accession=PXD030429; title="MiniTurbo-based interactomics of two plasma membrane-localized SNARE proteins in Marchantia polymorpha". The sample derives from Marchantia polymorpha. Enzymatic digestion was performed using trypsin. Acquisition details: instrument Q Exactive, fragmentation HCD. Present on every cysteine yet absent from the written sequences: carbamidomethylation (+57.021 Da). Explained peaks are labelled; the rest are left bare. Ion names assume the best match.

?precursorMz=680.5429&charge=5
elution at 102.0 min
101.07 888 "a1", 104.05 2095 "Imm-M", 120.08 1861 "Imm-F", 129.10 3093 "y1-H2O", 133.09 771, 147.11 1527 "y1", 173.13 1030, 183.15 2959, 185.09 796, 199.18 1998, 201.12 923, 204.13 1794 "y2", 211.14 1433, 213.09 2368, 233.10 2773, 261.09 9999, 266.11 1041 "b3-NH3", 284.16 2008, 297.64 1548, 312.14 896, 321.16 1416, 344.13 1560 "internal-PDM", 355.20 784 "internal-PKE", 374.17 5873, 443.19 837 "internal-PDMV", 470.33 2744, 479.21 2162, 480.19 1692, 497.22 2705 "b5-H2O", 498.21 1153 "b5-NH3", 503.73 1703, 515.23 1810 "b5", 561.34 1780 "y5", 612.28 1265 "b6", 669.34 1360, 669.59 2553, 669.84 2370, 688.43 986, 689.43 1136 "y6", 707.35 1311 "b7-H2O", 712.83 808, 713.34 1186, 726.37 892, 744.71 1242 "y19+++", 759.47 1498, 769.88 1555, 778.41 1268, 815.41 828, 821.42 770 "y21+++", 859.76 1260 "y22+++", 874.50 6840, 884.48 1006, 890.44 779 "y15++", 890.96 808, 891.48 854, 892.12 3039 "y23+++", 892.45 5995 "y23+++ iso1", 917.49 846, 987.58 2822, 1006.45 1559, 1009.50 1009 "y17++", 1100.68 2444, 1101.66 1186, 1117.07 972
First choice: QGPMTPLPDMVTIHTPKEEEEFAMKPFIGK - 0.90
PTMs: none; Formula: C153H240N36O45S3; Theoretical neutral mass: 3397.6760 Da; Precursor mass error: +0.6 ppm; Bonds covered: 12 of 29; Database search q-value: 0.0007; Measured neutral mass: 3397.678 Da; Residues whose order the peaks leave open: Q1-T5, M10-V11, T12-I13, H14-T15, P16-M24, P26-I28